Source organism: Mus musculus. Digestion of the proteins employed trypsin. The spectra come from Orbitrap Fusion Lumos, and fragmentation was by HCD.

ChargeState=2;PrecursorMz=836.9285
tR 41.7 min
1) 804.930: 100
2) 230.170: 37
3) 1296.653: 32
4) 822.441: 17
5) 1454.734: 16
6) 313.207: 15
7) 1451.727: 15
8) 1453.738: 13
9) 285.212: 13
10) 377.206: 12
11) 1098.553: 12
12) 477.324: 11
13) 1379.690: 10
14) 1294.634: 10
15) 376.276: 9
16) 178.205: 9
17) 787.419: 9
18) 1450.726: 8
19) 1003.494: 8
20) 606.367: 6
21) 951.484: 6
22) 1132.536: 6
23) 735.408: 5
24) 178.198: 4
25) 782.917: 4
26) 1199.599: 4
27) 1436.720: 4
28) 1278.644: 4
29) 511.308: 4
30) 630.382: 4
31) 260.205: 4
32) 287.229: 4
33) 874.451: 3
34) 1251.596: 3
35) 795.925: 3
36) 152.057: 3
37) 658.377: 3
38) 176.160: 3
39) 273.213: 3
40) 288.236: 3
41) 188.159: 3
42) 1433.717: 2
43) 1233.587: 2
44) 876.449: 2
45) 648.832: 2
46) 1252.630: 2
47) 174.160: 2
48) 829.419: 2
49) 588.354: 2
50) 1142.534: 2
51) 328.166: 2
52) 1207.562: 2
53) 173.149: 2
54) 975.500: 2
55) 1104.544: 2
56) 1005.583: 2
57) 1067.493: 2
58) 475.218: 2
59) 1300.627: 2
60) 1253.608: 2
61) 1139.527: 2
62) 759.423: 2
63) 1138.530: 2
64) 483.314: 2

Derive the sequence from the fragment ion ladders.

The neutral mass calculated from the precursor m/z 836.9285 and charge 2+ is 1671.842 Da.

Reading from the C-terminal end, the y series starts at water plus a proton (19.018):
y1 376.276: +357.258 = K(+229.16)
y2 477.324: +101.048 = T
y3 606.367: +129.043 = E
y4 735.408: +129.041 = E
y5 822.441: +87.033 = S
y6 951.484: +129.043 = E
y7 1098.553: +147.069 = F
y8 1199.599: +101.046 = T
y9 1296.653: +97.054 = P
What remains between the final y ion and the whole peptide (MH+)? 376.20 = M(+15.99) with the terminal +229.16

b ladder, starting at 1.007 for a proton, read from the N-terminus:
b1 377.206: +376.199 = M(+15.99) with the terminal +229.16
b(n) 1067.493: +690.287 = residues left unassigned
Difference between MH+ less water and the last b ion: 587.35 = residues left unassigned

Peptide: [+229.1629]-M[+15.9949]PTFESEETK[+229.1629] | calculated mass: 1671.843 Da.

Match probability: 99%
Annotation: 230.17 (whole tag) | 376.28 (y1) | 377.21 (b1) | 475.22 (internal-PTFE) | 477.32 (y2) | 511.31 (b3-CH4SO) | 588.35 (y3-H2O) | 606.37 (y3) | 648.83 (y9++) | 658.38 (b4-CH4SO) | 735.41 (y4) | 787.42 (b5-CH4SO) | 804.93 (precursor-CH4SO++) | 822.44 (y5) | 874.45 (b6-CH4SO) | 951.48 (y6) | 1003.49 (b7-CH4SO) | 1067.49 (b7) | 1098.55 (y7) | 1132.54 (b8-CH4SO) | 1199.60 (y8) | 1233.59 (b9-CH4SO) | 1278.64 (y9-H2O) | 1296.65 (y9)